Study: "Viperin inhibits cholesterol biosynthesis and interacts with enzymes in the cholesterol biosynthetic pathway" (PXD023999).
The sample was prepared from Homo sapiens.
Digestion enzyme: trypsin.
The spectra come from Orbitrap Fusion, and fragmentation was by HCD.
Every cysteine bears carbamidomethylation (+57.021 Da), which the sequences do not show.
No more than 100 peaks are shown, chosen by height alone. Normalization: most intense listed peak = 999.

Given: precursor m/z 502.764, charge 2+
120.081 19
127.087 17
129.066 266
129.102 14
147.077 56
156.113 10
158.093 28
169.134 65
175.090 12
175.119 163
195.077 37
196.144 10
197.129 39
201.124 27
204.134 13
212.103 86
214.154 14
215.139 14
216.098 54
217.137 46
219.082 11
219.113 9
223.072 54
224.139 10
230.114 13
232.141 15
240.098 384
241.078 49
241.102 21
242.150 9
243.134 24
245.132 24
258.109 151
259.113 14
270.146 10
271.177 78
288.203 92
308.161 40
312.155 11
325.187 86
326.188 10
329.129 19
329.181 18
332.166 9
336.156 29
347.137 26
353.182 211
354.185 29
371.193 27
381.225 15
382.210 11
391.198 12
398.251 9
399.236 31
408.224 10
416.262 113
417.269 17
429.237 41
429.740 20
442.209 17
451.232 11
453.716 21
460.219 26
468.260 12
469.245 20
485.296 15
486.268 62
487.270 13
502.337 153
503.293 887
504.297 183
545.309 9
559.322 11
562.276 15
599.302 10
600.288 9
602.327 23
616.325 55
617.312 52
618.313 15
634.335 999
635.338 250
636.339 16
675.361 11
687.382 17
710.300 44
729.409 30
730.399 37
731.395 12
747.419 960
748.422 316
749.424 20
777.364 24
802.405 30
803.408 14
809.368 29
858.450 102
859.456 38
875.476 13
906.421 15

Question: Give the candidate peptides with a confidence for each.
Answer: EQLMSQIR
Estimated probability: 99%
Alternatives: none close

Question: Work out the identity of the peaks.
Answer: 634.335 (y(5)) | 747.419 (y(6)) | 240.098 (b(2)-H2O) | 748.422 (y(6) 13C) | 635.338 (y(5) 13C) | 353.182 (b(3)-H2O) | 175.119 (y(1)) | 258.109 (b(2)) | 416.262 (y(3)) | 858.450 (y(7)-NH3) | 288.203 (y(2)) | 271.177 (y(2)-NH3) | 486.268 (y(4)-NH3) | 616.325 (y(5)-H2O) | 216.098 (int(SQ)) | 617.312 (y(5)-NH3) | 217.137 (int(LM-CO)) | 429.237 (y(7)-H2O(2+)) | 859.456 (y(7)-NH3 13C) | 730.399 (y(6)-NH3) | 399.236 (y(3)-NH3) | 729.409 (y(6)-H2O) | 354.185 (b(3)-H2O 13C) | 158.093 (y(1)-NH3) | 371.193 (b(3)) | 460.219 (int(QLMS)) | 347.137 (int(MSQ)) | 245.132 (int(LM)) | 241.102 (b(2)-H2O 13C) | 749.424 (y(6) 13C2) | 429.740 (y(7)-H2O(2+) 13C) | 329.129 (int(MSQ-H2O)) | 329.181 (int(SQI)) | 417.269 (y(3) 13C) | 636.339 (y(5) 13C2) | 618.313 (y(5)-NH3 13C) | 259.113 (b(2) 13C) | 214.154 (int(QL-CO)) | 230.114 (a(2)) | 487.270 (y(4)-NH3 13C) | 875.476 (y(7)) | 219.082 (int(MS)) | 242.150 (int(QL)) | 332.166 (int(LMS)) | 398.251 (y(3)-H2O)

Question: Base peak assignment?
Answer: The peak at m/z 634.335 belongs to y(5), i.e. the last 5 residues (MSQIR), charge 1+.

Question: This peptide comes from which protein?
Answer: Torsin-3A (TOR3A, Q9H497), residues 214 to 221.

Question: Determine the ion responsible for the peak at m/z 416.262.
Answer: The ion at m/z 416.262 is y(3), corresponding to the last 3 residues (QIR), charge 1+.

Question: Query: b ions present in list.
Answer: b2 and b3.